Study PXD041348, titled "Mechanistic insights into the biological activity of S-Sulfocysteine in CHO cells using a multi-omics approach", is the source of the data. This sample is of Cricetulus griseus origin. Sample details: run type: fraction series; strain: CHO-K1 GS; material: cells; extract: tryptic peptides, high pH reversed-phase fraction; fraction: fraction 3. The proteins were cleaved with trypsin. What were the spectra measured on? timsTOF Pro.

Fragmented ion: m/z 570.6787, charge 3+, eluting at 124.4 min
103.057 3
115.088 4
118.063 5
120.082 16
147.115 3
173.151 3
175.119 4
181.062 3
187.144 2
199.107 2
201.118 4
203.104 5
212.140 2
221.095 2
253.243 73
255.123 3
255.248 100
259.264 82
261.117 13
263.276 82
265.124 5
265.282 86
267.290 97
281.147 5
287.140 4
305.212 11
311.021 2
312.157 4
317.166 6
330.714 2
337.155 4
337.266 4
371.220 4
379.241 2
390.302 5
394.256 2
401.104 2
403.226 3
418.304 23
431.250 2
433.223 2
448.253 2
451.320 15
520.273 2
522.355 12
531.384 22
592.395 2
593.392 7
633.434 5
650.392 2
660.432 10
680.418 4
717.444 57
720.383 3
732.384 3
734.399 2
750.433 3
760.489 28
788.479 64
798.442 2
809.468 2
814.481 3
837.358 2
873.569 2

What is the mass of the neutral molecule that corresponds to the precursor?
That works out to 1709.014 Da: (m/z − 1.00728) × 3.

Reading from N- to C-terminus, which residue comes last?
Lysine (K).

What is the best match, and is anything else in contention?
1. [TMTpro]-LLEGAIESAAK[TMTpro] | very high, 99%

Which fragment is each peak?
788.479 b5, 717.444 b4, 760.489 a5, 418.304 b1, 531.384 b2, 451.320 y1, 522.355 y2, 305.212 tag ion, 660.432 b3, 593.392 y3, 390.302 a1, 680.418 y4, 809.468 y5